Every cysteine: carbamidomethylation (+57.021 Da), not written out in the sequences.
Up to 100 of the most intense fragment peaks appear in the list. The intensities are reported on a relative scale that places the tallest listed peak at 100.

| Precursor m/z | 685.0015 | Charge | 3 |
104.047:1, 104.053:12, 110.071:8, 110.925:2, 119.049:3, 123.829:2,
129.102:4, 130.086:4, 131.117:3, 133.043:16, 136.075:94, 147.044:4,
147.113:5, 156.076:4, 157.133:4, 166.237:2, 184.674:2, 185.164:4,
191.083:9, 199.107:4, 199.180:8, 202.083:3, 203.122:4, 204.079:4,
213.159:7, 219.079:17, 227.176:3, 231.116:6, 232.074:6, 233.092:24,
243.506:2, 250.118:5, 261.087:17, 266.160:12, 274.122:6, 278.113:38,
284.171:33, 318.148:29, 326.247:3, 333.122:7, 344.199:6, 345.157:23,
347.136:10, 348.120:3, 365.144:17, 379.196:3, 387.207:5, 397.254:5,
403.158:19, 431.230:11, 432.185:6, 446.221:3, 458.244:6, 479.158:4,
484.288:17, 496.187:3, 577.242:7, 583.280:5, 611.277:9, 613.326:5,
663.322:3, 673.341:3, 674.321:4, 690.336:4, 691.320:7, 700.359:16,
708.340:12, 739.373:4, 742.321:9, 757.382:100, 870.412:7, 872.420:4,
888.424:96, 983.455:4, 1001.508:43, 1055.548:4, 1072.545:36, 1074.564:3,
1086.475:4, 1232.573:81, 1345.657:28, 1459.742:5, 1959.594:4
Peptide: YNSMVLICALMGSESLHK
Confidence in the match: 0.99
Formula: C88H145N23O27S3
Calculated monoisotopic mass: 2051.9842 Da
Precursor mass error: -0.8 ppm
Intensity explained: 85%
Bonds covered: 15 of 17
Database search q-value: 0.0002
Observed mass: 2051.983 Da
Annotated peaks:
104.053 → imm(M)
110.071 → imm(H)
129.102 → y1-H2O
130.086 → y1-NH3
133.043 → imm(C(cam))
136.075 → imm(Y)
147.113 → y1
185.164 → int(VL-CO)
191.083 → int(SM-CO)
199.180 → int(LI-CO)
202.083 → int(NS)
203.122 → int(MV-CO)
204.079 → int(CA-CO)
213.159 → int(VL)
219.079 → int(SM)
227.176 → int(LI)
231.116 → int(MV)
232.074 → int(CA)
250.118 → a2
261.087 → b2-NH3
266.160 → y2-H2O
274.122 → int(IC)
278.113 → b2
284.171 → y2
318.148 → int(SMV)
333.122 → int(NSM)
344.199 → int(MVL)
345.157 → int(ICA)
347.136 → b3-H2O
348.120 → b3-NH3
365.144 → b3
379.196 → y7++
387.207 → int(LIC)
397.254 → y3
431.230 → int(SMVL)
458.244 → int(LICA)
479.158 → b4-NH3
484.288 → y4
496.187 → b4
577.242 → b5-H2O
613.326 → y5
700.359 → y6
708.340 → b6
739.373 → y7-H2O
757.382 → y7
870.412 → y8-H2O
888.424 → y8
1001.508 → y9
1072.545 → y10
1232.573 → y11
1345.657 → y12

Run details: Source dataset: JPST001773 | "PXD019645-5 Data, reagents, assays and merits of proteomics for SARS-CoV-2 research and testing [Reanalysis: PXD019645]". Proteolysis: trypsin. Note that the instrument was Orbitrap Fusion Lumos.